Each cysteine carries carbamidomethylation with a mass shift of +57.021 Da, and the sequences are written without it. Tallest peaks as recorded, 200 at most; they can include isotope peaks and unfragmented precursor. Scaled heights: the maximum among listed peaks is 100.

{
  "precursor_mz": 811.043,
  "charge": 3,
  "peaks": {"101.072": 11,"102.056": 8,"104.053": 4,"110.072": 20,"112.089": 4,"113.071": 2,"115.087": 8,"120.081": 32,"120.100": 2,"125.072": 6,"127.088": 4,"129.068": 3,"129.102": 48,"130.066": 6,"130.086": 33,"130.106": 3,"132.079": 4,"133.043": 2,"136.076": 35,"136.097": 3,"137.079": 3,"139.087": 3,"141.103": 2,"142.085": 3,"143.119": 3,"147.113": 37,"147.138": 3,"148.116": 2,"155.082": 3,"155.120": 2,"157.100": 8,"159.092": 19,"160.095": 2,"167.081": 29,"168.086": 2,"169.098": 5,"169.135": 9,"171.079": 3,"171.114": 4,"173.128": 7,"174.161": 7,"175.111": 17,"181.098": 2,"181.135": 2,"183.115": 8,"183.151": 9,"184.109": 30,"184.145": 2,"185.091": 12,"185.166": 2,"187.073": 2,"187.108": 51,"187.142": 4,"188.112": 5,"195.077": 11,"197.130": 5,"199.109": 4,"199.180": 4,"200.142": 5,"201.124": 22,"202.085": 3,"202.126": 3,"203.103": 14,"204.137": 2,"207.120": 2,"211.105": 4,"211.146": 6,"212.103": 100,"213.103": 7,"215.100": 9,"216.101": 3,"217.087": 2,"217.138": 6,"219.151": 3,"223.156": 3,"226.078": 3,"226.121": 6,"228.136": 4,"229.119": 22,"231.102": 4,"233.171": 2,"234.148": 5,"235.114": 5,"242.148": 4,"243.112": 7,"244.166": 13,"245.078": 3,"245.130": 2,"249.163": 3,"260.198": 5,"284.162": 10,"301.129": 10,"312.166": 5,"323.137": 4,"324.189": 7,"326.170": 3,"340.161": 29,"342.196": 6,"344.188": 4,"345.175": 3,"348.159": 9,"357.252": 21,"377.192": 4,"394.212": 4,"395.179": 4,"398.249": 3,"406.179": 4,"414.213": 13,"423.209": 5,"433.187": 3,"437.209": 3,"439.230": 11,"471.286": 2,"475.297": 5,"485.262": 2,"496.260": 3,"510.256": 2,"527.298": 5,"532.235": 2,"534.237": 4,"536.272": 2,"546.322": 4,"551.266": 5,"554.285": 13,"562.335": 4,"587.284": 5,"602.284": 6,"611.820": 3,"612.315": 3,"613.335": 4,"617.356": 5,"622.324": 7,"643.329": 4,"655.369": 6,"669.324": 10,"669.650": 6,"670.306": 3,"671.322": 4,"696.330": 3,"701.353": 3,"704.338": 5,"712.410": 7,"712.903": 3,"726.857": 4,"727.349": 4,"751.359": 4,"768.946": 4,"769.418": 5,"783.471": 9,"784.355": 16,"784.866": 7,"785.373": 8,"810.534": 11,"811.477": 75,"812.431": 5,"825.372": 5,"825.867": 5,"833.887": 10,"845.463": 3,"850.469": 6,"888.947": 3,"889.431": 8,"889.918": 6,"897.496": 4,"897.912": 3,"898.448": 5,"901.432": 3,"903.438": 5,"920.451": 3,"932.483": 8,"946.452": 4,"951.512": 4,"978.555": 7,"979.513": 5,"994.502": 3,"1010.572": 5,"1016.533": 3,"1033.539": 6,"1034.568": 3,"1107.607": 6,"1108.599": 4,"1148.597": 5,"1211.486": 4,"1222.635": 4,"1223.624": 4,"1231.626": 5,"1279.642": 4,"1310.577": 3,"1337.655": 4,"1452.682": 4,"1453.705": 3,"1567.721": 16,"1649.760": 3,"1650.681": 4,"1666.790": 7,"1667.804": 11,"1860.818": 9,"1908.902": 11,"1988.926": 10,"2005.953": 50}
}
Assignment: DVPNPNQVDDDDEGFRFNPLK
Estimated confidence: secure
PTMs: none
Molecular formula: C105H155N29O38
Calculated mass: 2430.1088 Da
Bond coverage: 15 of 20
From protein: Nuclear cap-binding protein subunit 1 (Ncbp1, Q56A27)
Residues: 523-543
Taxon: Rattus norvegicus
Observed mass: 2430.107 Da
Fragment assignments: immonium Q (101.072) | immonium E (102.056) | immonium R-NH3 (112.089) | immonium F (120.081) | y1-H2O (129.102) | y1-NH3 (130.086) | y1-H2O isotope (130.106) | y1 (147.113) | y1 isotope (148.116) | a2 (187.108) | a2 isotope (188.112) | b2 (215.100) | y2 (260.198) | a3 (284.162) | internal PNQ (340.161) | y3 (357.252) | internal PNQV (439.230) | y4 (471.286) | y10++ (611.820) | y11++ (669.324) | y12++ (726.857) | y13++ (784.355) | y14-NH3++ (825.372) | y14-NH3++ isotope (825.867) | y14++ (833.887) | y15++ (897.912) | y8 (978.555) | y9 (1107.607) | y10 (1222.635) | y11 (1337.655) | y12 (1452.682) | y13 (1567.721) | y14-NH3 (1649.760) | y14 (1666.790) | y14 isotope (1667.804) | y16 (1908.902) | y17-NH3 (1988.926) | y17 (2005.953)

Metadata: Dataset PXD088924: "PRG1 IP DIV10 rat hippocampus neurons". Sample origin: Rattus norvegicus. Recorded for this sample: material: primary hippocampal neurons, immunoprecipitate; time: 10 days in vitro. Digestion of the proteins employed trypsin. Instrument for these spectra: Q Exactive HF-X. Where isotope peaks gave a fragment's charge, it was converted to its singly charged m/z.